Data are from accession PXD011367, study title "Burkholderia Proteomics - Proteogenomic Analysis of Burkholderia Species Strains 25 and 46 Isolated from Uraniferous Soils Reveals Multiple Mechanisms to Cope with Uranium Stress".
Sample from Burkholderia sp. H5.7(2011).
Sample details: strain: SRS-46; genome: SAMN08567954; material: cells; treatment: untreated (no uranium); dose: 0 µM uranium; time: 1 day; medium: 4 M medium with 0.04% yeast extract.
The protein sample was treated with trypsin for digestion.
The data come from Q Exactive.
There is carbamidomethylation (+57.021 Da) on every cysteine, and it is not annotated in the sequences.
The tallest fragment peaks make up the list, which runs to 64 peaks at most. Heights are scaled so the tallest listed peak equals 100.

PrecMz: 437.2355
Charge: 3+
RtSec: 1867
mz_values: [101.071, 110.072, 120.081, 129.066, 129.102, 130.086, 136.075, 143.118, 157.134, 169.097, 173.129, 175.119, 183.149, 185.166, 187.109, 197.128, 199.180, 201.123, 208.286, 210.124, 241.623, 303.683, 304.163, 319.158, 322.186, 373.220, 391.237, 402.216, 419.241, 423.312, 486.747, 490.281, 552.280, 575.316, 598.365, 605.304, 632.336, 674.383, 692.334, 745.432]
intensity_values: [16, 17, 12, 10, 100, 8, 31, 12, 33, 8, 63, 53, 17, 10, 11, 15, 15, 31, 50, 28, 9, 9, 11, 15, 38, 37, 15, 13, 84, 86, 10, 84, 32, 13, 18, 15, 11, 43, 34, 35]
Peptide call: KVYVQSDAPFR
Probability correct: 0.99
Molecular formula: C60H92N16O17 | Order taken from the database: K1-Y3, V4-Q5
Annotated peaks: 101.071 -> immonium Q | 120.081 -> immonium F | 136.075 -> immonium Y | 175.119 -> y1 | 210.124 -> y3²⁺ | 322.186 -> y2 | 373.220 -> b3-H2O | 391.237 -> b3 | 402.216 -> y3-NH3 | 419.241 -> y3 | 490.281 -> y4 | 605.304 -> y5 | 692.334 -> y6